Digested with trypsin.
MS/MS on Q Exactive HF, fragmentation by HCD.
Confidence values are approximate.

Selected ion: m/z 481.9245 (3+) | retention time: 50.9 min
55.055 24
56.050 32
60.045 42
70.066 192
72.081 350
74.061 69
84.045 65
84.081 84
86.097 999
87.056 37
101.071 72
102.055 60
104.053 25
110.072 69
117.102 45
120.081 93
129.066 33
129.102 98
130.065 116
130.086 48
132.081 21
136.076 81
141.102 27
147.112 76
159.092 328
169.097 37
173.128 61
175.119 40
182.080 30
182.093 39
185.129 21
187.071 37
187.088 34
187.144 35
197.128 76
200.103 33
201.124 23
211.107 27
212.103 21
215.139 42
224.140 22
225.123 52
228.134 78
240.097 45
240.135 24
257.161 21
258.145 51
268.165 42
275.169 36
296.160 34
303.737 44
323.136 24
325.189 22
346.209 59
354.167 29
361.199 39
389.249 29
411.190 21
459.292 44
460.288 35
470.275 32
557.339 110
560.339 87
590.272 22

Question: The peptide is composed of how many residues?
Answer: Residue count: 13.

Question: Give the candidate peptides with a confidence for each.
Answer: VQAGDNLWTLAQK (99%)

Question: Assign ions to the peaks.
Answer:
m/z 147.112: y1
m/z 74.061: y1++
m/z 275.169: y2
m/z 346.209: y3
m/z 459.292: y4
m/z 560.339: y5
m/z 228.134: b2
m/z 129.102: y1-H2O
m/z 130.086: y1-NH3
m/z 257.161: y2-H2O
m/z 258.145: y2-NH3
m/z 211.107: b2-NH3
m/z 129.066: internal AG
m/z 185.129: internal LA
m/z 187.144: internal TL-CO
m/z 197.128: internal TL-H2O
m/z 200.103: internal QA
m/z 215.139: internal TL
m/z 72.081: imm(V)
m/z 84.045: imm(Q-NH3)
m/z 84.081: imm(K-NH3)
m/z 86.097: imm(L/I)
m/z 87.056: imm(N)
m/z 101.071: imm(Q)
m/z 159.092: imm(W)
Likely co-fragmented peptide: RIEALTSIPALTR/3 at m/z 480.96, with y1 175.119, y3 389.249, y4 460.288, b4 470.275, y5 557.339